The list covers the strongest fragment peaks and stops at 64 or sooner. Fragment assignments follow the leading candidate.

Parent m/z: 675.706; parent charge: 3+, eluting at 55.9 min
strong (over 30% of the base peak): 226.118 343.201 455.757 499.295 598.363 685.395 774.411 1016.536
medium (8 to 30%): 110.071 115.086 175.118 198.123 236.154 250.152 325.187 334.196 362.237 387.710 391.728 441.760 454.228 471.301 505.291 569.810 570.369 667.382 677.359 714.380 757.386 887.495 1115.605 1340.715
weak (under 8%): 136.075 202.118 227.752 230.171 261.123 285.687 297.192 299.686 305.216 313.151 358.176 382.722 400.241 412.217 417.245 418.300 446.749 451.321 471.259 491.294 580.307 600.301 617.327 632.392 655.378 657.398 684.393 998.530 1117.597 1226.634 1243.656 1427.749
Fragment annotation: imm(H) (110.071), imm(Y) (136.075), y1 (175.118), int(PQ-CO) (198.123), int(PQ) (226.118), b2 2+ (250.152), int(PY) (261.123), b3 2+ (299.686), tag ion (305.216), int(SPQ) (313.151), int(PQV) (325.187), b4-H2O 2+ (334.196), b4 2+ (343.201), int(PPY) (358.176), b1 (362.237), b5-H2O 2+ (382.722), y6 2+ (387.710), b5 2+ (391.728), int(VSPQ) (412.217), y3 (417.245), b6-H2O 2+ (446.749), int(PQVE) (454.228), b6 2+ (455.757), int(LPPY) (471.259), a2 (471.301), b2 (499.295), b7 2+ (505.291), b8 2+ (569.810), a3 (570.369), y4 (580.307), b3 (598.363), int(PPYLE) (600.301), a4 (657.398), b4-H2O (667.382), y5 (677.359), b4 (685.395), y12 2+ (714.380), y6-NH3 (757.386), y6 (774.411), y7 (887.495), y8-H2O (998.530), y8 (1016.536), y9 (1115.605), y10-NH3 (1226.634), y10 (1243.656), y11 (1340.715), y12 (1427.749)
Best candidate: [TMTpro]-GHVSPQVELPPYLER - 99%
Theoretical neutral mass: 2024.1016 Da
Intensity explained: 88%
Bond coverage: 13 of 14
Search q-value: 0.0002
Protein match: WD and tetratricopeptide repeats protein 1 (WDTC1, Q8N5D0)
Residues: 350-364
Order taken from the database: L13-E14

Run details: The sample under study is from Homo sapiens. Sample conditions: material: cells. Protease: trypsin. How were the ions fragmented? By HCD.